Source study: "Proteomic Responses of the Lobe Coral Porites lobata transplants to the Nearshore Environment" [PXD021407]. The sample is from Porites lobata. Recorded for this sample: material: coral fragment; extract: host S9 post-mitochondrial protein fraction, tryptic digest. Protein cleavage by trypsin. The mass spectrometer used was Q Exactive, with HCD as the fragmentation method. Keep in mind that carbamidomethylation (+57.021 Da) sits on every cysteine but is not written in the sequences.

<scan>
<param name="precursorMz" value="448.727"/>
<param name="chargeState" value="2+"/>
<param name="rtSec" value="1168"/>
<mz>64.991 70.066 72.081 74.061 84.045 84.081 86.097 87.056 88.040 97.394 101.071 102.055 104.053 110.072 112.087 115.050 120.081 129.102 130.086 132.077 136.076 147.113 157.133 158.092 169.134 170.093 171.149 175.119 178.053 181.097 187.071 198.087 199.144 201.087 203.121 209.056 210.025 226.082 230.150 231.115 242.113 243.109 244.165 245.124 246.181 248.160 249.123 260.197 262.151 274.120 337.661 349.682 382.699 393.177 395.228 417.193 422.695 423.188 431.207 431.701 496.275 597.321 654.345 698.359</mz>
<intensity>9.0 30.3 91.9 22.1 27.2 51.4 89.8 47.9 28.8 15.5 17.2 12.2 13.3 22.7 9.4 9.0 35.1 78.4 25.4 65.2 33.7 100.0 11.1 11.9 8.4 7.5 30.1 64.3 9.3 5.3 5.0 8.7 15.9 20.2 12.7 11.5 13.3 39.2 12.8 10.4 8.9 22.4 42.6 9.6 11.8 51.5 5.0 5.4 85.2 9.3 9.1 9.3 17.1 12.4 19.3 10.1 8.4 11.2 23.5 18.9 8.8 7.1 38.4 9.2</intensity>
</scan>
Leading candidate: NQGTTFTK
How sure: high, 99%
Other contenders: none in contention
PTMs: none; Monoisotopic mass: 895.4399 Da; Backbone bonds with an ion: 6 of 7; Observed mass: 895.439 Da
Assignments: {"74.061": "Imm-T", "84.045": "Imm-Q-NH3", "84.081": "Imm-K-NH3", "87.056": "a1+", "101.071": "Imm-Q", "120.081": "Imm-F", "129.102": "y1-H2O+", "130.086": "y1-NH3+", "147.113": "y1+", "226.082": "b2-NH3+", "230.150": "y2-H2O+", "243.109": "b2+", "248.160": "y2+", "382.699": "y7-H2O++", "395.228": "y3+", "496.275": "y4+", "597.321": "y5+", "654.345": "y6+"}